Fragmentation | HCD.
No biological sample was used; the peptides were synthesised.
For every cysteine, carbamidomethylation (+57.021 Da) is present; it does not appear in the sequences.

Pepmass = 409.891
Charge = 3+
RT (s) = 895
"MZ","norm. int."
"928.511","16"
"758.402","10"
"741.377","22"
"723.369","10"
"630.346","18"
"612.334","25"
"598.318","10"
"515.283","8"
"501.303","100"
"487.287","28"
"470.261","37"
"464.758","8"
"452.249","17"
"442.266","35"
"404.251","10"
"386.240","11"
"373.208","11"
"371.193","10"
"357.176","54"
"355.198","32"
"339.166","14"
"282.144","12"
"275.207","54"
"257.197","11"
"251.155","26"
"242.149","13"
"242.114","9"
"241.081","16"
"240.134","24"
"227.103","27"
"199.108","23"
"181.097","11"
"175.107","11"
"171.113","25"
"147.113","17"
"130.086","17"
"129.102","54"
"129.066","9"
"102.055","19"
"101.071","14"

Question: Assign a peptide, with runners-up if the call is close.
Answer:
1. PTTGLQEPEKK: 0.99

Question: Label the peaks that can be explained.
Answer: 101.07 immonium Q, 102.06 immonium E, 129.10 y(1)-H2O, 130.09 y(1)-NH3, 147.11 y(1), 171.11 a(2), 181.10 b(2)-H2O, 199.11 b(2), 227.10 internal EP, 242.15 y(4)-H2O 2+, 251.16 y(4) 2+, 257.20 y(2)-H2O, 275.21 y(2), 282.14 b(3)-H2O, 339.17 b(4)-H2O, 355.20 internal PEK, 357.18 b(4), 371.19 y(6)-NH3 2+, 373.21 internal TTGL, 386.24 y(3)-H2O, 404.25 y(3), 442.27 a(5), 452.25 b(5)-H2O, 464.76 y(8) 2+, 470.26 b(5), 501.30 y(4), 515.28 y(9) 2+, 598.32 b(6), 612.33 y(5)-H2O, 630.35 y(5), 741.38 y(6)-NH3, 758.40 y(6), 928.51 y(8)

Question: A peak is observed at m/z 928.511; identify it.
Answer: Peak at m/z 928.511, assigned y(8): the last 8 residues (GLQEPEKK), charge 1+.

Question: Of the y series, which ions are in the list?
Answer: y1, y2, y3, y4, y5, y6, y8 and y9.

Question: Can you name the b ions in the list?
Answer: b2, b4, b5 and b6.